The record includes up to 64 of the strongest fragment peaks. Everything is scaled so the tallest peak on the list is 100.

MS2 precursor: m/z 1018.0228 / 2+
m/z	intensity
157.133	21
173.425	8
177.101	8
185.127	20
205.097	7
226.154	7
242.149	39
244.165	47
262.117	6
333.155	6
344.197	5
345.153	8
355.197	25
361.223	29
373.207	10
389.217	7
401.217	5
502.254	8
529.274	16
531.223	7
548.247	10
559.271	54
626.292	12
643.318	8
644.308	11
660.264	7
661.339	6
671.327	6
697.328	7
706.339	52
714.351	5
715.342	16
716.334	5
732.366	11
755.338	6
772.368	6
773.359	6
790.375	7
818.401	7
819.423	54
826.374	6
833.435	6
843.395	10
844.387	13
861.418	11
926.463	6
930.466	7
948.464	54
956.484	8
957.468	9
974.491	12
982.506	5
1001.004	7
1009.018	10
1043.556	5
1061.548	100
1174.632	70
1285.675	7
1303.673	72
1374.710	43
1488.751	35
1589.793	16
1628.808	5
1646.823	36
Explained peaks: {"y2 +PK": 244.165, "y3 +E": 373.207, "y4 +E": 502.254, "y5 +G": 559.271, "y6 +F": 706.339, "y7 +L": 819.423, "y8 +E": 948.464, "y9 +L": 1061.548, "y10 +I": 1174.632, "y11 +E": 1303.673, "y12 +A": 1374.710, "y13 +N": 1488.751, "y14 +T": 1589.793, "y15 +G": 1646.823, "y18^2+ +LGF": 982.506, "b2 +AL": 185.127, "b3 +G": 242.149, "b4 +F": 389.217, "b8": 732.366, "b10 +EI": 974.491, "y2-H2O": 226.154, "y3-H2O": 355.197, "y11-H2O": 1285.675, "y15-H2O": 1628.808, "b6-H2O": 529.274, "b7-H2O": 643.318, "b7-NH3": 644.308, "b8-H2O": 714.351, "b8-NH3": 715.342, "b9-H2O": 843.395, "b9-NH3": 844.387, "b10-H2O": 956.484, "b10-NH3": 957.468, "a2": 157.133, "a4": 361.223, "precursor-H2O^2+": 1009.018, "internal GF-CO": 177.101, "internal GF": 205.097, "internal GFG": 262.117}
Sequence: ALGFGTNAEILELFGEEPK [99%]
Mods: none; Formula: C93H143N21O30; Explained intensity: 85%; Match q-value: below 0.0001; Order not fixed by the main ion series: P18-K19

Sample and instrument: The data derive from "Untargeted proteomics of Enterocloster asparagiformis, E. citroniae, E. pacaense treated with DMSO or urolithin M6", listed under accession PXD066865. Recorded for this sample: material: cell lysate; treatment: vehicle (DMSO); time: 4 h. Digested with trypsin. Run on Orbitrap Fusion.